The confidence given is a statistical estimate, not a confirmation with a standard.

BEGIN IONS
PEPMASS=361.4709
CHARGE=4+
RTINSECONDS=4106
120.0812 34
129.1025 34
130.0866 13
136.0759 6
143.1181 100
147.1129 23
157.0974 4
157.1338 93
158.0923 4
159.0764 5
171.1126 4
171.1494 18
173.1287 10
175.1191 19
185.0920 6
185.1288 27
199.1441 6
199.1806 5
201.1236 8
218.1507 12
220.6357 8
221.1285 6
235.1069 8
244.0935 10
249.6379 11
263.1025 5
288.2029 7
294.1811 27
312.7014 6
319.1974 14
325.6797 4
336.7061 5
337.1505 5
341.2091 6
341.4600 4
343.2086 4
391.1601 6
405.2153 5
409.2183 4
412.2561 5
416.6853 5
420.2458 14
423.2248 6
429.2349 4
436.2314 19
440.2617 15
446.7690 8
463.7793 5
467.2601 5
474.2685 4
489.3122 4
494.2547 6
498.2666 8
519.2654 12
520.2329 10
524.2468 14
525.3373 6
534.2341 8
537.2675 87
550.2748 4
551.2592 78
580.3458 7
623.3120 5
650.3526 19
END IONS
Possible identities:
  (+57.02)-EGKLLKPSITTAK (prob. 35%)
Precursor neutral mass: 1441.854 Da
Assigned peaks:
y1 147.1129
y2 218.1507
y3 319.1974
y4 420.2458
b2 244.0935
b7++ 412.2561
y1-H2O 129.1025
y1-NH3 130.0866
y2-NH3 201.1236
b4-H2O 467.2601
b5-H2O 580.3458
b8-H2O++ 446.7690
a1 159.0764

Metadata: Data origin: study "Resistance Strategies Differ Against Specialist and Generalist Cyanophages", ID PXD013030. The sample: organism: Synechococcus; treatment: cyanophage infection. Proteolytic enzyme: trypsin. Run on Q Exactive, fragmented with HCD.